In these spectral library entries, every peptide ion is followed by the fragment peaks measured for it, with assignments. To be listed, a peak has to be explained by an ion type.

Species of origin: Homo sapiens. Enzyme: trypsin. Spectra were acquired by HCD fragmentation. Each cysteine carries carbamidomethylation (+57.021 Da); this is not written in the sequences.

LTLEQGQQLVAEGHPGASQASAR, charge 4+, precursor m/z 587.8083
898.4688; 10% b8
844.4318; 100% y9
781.3965; 6% y16-NH3²⁺
770.4091; 6% b7
747.3799; 13% y8
726.3776; 14% y15²⁺ M+1
725.8772; 11% y15²⁺
669.8369; 34% y14²⁺ M+1
669.3357; 30% y14²⁺
619.8008; 47% y13²⁺
584.2793; 9% y12²⁺
519.7620; 7% y11²⁺
482.2427; 6% y10-H2O²⁺
457.2690; 7% b4
422.7200; 13% y9²⁺
395.1694; 21% int. AEGH
324.1320; 7% int. EGH
314.1469; 10% int. QGQ
310.2139; 14% b3-H2O
243.1349; 9% int. LE
230.1150; 8% int. ASA
215.1403; 25% b2
213.1612; 6% int. LV
197.1296; 14% b2-H2O
187.1453; 19% a2
186.0884; 15% int. QG
185.1662; 10% int. LV-CO
175.1202; 25% y1
171.1137; 10% int. VA
155.0824; 25% int. PG
143.1187; 12% int. VA-CO
129.0668; 11% int. GA
127.0875; 13% int. PG-CO
110.0723; 46% H immonium
101.0720; 22% Q immonium
Probability: 0.99

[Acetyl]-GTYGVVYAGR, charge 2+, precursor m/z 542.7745
884.4596; 7% y8
721.3996; 72% y7
664.3789; 18% y6
619.3108; 2% b6
565.3099; 100% y5
533.7715; 6% p-H2O²⁺
520.2412; 16% b5
502.2300; 4% b5-H2O
466.2412; 57% y4
442.7348; 4% y8²⁺
421.1716; 42% b4
403.1612; 7% b4-H2O
364.1502; 14% b3
346.1405; 10% b3-H2O
336.1556; 6% a3
303.1785; 14% y3
232.1402; 9% y2
221.0924; 2% int. YG
201.0874; 9% b2
173.0925; 4% a2
136.0759; 35% Y immonium
Probability: 0.99

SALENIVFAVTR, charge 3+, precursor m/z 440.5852
919.5406; 2% y8
692.4125; 11% y6
628.3329; 16% b6
611.3071; 8% b6-NH3
610.3242; 3% b6-H2O
600.3395; 3% a6
593.3443; 100% y5
576.3178; 3% y5-NH3
575.3320; 2% y5-H2O
515.2479; 12% b5
498.2237; 6% b5-NH3
497.2360; 6% b5-H2O
470.2662; 2% int. LENI
446.2746; 34% y4
401.2052; 5% b4
383.1960; 3% b4-H2O
375.2373; 24% y3
357.1794; 15% int. LEN
339.1685; 2% int. LEN-H2O
318.1848; 3% int. VFA
297.1773; 3% y5²⁺
276.1681; 8% y2
272.1614; 9% b3
259.1414; 13% y2-NH3
254.1510; 3% b3-H2O
247.1461; 2% int. VF
244.0943; 6% int. EN
243.1352; 9% int. LE
228.1354; 6% int. NI
226.0840; 4% int. EN-H2O
219.1493; 4% int. VF-CO
219.1143; 10% int. FA
215.1399; 5% int. LE-CO
201.1250; 3% int. VT
200.1405; 7% int. NI-CO
191.1184; 8% int. FA-CO
185.1298; 2% int. AL
175.1200; 19% y1
173.1298; 2% int. VT-CO
171.1139; 2% int. AV
159.0773; 10% b2
158.0932; 4% y1-NH3
143.1190; 4% int. AV-CO
131.0823; 15% a2
120.0817; 43% F immonium
Probability: 0.99